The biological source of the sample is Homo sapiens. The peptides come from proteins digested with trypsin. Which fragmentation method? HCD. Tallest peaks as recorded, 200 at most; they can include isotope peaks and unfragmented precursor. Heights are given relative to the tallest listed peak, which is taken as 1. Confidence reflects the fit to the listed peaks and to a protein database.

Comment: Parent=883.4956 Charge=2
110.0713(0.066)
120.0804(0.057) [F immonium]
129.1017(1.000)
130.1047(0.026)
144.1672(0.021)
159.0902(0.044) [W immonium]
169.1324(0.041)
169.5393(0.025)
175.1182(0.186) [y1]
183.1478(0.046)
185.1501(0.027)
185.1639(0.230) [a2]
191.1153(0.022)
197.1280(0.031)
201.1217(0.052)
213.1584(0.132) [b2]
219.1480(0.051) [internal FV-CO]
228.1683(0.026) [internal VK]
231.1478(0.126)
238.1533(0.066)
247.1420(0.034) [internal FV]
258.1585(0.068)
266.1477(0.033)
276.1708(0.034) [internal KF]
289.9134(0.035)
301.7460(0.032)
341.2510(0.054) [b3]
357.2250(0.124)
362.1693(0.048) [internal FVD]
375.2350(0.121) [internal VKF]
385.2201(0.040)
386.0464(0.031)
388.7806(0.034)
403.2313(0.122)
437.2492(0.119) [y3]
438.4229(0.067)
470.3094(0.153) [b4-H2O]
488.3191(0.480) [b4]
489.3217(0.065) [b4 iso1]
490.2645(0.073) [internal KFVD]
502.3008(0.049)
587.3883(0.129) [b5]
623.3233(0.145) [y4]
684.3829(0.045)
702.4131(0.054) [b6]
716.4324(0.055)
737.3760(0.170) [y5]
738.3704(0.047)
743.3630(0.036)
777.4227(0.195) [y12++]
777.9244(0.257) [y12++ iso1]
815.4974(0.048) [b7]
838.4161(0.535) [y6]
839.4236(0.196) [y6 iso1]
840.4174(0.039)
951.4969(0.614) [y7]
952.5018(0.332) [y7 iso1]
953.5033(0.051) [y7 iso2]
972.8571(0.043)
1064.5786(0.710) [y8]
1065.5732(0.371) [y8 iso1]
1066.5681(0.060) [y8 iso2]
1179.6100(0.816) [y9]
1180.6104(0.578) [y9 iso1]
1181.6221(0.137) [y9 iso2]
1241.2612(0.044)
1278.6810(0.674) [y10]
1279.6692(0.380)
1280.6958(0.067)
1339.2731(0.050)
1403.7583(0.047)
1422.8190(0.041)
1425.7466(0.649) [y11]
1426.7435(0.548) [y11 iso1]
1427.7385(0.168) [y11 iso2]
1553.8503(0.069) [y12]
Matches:
1) LVKFVDILTNWYVR, 99%
Formula: C86H132N20O20
Calculated monoisotopic mass: 1764.9927 Da
Matched intensity: 75%
From protein: Isoleucine--tRNA ligase, cytoplasmic (IARS1, P41252)
Residues: 723-736
Organism: Homo sapiens